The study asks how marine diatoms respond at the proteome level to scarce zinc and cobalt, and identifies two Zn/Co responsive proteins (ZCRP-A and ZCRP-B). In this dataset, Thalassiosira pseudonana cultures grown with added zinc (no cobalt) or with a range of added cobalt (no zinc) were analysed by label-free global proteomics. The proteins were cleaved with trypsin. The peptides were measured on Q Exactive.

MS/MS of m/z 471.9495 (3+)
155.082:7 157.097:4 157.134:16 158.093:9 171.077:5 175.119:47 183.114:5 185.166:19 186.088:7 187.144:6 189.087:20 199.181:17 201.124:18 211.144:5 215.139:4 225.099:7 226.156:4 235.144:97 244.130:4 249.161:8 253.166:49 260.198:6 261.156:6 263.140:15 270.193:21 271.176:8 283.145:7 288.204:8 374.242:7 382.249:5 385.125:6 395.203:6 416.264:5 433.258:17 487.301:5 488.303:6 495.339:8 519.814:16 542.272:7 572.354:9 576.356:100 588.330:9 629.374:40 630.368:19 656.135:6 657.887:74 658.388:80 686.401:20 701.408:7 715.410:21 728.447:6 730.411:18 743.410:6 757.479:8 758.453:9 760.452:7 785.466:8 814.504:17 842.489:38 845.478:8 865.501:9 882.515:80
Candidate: VYLRPGVGVGQLR - 99%
Modified residues: none
Theoretical neutral mass: 1412.8252 Da
Precursor mass error: +1.0 ppm
Bonds covered: 11 of 12
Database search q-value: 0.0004
Protein: Small ribosomal subunit protein eS19 (RS19, B8C3T8)
Location: 68-80
Precursor neutral mass: 1412.827 Da
Stretches of unproven order: V9-G10
Labelled peaks: y11++ = 576.356, a2 = 235.144, y9 = 882.515, y12++ M+1 = 658.388, y12++ = 657.887, y1 = 175.119, b5 = 629.374, b8 = 842.489, y2-H2O = 270.193, b6 = 686.401, internal YLR = 433.258, y10++ = 519.814, b2 = 263.140, y9-NH3 = 865.501, y1-NH3 = 158.093, y5 = 572.354, y2 = 288.204, b7 = 785.466, y2-NH3 = 271.176, a7 = 757.479, internal PG = 155.082, internal GQ = 186.088, y7 = 728.447, y3 = 416.264, internal GV = 157.097